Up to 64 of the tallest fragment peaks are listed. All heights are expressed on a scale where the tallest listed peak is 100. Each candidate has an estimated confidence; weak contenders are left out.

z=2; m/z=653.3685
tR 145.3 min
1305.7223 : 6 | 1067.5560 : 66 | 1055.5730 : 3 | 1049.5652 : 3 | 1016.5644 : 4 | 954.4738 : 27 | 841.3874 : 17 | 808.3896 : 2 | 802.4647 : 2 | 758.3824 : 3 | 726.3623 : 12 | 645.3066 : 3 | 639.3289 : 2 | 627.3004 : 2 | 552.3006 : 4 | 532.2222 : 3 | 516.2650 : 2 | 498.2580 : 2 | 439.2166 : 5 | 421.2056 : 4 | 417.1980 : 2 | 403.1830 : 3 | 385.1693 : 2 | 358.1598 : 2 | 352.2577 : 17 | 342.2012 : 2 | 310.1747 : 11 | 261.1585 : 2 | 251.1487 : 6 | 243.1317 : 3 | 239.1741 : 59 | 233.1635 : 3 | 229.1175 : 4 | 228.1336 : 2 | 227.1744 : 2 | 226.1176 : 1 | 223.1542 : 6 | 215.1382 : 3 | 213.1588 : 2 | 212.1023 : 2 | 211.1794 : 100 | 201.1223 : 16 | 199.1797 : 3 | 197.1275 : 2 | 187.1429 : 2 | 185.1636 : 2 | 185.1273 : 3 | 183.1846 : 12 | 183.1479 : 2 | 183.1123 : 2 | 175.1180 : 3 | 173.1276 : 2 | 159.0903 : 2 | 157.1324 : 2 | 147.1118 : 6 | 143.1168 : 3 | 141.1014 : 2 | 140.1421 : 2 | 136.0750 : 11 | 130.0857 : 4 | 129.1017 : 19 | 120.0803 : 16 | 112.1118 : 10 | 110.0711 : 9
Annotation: y1 147.1118, y2 310.1747, y3 439.2166, y4 552.3006, y5 639.3289, y6 726.3623, y7 841.3874, y8 954.4738, y9 1067.5560, b2 239.1741, b3 352.2577, y1-H2O 129.1017, y1-NH3 130.0857, y3-H2O 421.2056, a1 112.1118, a2 211.1794, parent 1305.7223, int SL-CO 173.1276, int SL-H2O 183.1123, int VL-CO 185.1636, int LL-CO 199.1797, int SL 201.1223, int VL 213.1588, int LE-CO 215.1382, int LL 227.1744, int LD 229.1175, int LE 243.1317, int LLD 342.2012, int LDSS 403.1830, int SSLE 417.1980, imm Y 136.0750
Candidate sequences: {"[Delta:H(2)C(2)]-IVLLDSSLEYK": "80%"}
Neutral mass: 1304.722 Da

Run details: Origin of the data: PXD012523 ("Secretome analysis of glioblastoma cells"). The origin of the sample is Homo sapiens. Sample conditions: strain: LN308 glioblastoma cell line; material: conditioned medium (secretome); medium: serum-free DMEM; extract: ethanol-precipitated proteins, tryptic digest. Enzyme used for proteolysis: trypsin. Instrument used: Q Exactive.